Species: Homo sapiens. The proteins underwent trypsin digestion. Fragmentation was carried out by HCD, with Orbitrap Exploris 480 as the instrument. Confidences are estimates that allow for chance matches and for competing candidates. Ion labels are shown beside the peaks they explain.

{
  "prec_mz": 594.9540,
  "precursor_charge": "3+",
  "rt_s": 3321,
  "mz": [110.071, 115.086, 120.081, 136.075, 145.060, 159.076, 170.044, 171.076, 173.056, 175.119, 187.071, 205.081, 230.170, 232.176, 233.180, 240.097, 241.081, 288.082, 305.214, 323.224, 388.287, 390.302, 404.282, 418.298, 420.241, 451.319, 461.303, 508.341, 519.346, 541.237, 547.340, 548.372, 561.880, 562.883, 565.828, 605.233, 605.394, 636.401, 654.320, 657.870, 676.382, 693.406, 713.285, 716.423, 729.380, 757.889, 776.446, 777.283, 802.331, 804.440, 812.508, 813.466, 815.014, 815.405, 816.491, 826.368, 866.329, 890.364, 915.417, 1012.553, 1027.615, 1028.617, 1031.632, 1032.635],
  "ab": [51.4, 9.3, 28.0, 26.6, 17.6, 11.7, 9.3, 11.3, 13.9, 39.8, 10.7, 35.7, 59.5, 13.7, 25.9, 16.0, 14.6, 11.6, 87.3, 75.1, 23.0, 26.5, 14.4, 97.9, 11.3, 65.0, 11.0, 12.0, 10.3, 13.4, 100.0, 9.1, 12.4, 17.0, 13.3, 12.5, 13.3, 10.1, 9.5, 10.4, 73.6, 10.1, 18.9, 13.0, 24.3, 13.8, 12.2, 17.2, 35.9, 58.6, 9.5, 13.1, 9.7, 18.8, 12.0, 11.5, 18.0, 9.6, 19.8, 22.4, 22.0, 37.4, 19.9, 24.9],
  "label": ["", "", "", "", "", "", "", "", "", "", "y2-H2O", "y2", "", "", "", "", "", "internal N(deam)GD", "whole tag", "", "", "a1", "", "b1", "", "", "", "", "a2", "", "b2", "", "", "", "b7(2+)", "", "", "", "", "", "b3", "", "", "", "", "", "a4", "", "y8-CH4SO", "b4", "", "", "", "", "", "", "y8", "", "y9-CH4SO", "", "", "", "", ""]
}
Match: (tmtpro)-LEEQLGRM(ox)EN(deam)GDA
Confidence in the match: 95%
Lower-ranked matches: none in contention
Modified residues: a TMTpro tag on the N-terminus, oxidation on M8 and deamidation on N10
Theoretical neutral mass: 1781.8426 Da
Precursor error: -1.4 ppm
Matched intensity: 39%
Species: Homo sapiens
Residues whose order the peaks leave open: G6-R7, M8-G11, D12-A13